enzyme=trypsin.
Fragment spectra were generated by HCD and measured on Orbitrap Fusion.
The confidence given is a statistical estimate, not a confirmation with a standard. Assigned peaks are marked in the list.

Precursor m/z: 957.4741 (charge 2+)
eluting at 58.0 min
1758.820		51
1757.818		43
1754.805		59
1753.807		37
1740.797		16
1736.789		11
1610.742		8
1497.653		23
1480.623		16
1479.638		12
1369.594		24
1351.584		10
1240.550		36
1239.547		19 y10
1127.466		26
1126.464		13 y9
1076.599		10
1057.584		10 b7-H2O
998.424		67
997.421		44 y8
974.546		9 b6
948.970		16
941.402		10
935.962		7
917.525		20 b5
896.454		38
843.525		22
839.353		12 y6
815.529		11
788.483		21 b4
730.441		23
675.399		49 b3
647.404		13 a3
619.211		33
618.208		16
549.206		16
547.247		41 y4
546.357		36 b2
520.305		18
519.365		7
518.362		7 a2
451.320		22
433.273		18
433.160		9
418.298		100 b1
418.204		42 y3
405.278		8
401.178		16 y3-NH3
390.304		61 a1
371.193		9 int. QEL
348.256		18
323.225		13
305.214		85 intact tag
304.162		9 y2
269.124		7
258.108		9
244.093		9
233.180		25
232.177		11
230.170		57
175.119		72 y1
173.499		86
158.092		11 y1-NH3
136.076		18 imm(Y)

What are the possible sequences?
(+304.21)-LQELEGTYEENER, probability 0.99

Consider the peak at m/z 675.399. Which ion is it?
For m/z 675.399, the assignment is b3: the first 3 residues (LQE), charge 1+.

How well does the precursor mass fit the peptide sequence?
Taking 957.4742 as the calculated m/z, the error equals -0.1 ppm.

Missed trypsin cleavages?
None were missed.